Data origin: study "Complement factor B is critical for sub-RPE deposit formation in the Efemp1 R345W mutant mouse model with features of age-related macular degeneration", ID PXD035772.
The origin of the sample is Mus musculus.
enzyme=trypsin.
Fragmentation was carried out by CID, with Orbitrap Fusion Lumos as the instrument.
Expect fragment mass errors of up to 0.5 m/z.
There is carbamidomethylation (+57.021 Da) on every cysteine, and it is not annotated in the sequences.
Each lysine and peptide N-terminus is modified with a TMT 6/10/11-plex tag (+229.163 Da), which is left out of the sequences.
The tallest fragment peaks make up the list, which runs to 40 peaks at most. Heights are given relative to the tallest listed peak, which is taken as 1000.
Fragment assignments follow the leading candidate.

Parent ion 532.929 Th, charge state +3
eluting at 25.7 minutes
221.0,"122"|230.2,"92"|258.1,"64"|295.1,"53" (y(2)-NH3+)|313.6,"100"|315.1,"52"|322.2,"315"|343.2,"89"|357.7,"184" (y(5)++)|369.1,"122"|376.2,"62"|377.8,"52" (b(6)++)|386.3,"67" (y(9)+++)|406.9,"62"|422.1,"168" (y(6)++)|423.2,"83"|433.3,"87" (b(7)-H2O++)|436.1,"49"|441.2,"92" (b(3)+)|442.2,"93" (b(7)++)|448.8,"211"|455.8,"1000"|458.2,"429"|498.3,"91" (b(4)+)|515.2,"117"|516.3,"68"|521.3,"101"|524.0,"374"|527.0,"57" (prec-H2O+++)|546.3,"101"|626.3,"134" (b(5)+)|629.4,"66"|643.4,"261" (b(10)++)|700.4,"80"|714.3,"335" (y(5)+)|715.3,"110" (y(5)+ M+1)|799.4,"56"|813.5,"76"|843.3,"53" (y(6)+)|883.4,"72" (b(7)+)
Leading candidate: GPGGQQEPDW(kyn)HR, outside chance
Neutral mass: 1595.765 Da